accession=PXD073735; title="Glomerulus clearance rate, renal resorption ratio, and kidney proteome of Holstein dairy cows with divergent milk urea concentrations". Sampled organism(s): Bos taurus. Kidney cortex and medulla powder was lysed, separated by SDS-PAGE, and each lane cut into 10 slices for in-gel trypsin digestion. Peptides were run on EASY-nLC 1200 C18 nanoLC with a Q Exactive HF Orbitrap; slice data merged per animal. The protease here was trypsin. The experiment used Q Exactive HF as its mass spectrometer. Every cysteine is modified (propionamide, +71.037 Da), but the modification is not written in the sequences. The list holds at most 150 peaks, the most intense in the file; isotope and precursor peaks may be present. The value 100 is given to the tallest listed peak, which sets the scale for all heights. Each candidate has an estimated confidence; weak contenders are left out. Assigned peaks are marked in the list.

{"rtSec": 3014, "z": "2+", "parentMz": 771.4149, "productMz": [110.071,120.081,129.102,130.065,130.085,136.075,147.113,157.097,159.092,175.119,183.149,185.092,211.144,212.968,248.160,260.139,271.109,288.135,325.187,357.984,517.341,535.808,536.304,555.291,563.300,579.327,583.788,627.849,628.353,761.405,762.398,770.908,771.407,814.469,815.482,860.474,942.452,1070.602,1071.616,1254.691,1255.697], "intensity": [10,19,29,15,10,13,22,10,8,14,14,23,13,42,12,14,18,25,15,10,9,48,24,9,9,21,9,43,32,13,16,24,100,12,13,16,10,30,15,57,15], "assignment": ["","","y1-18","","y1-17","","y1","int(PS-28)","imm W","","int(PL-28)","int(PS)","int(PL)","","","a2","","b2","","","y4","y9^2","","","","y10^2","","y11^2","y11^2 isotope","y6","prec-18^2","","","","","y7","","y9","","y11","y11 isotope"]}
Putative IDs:
- WTPSPLVEDLKEK (confidence 99%)
Modified residues: none
Molecular formula: C71H112N16O22
Monoisotopic mass: 1540.8137 Da
Error: +1.0 ppm
Matched intensity: 54%
Bond coverage: 7 of 12
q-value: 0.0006
Order taken from the database: W1-T2, P5-L6, E8-D9, L10-E12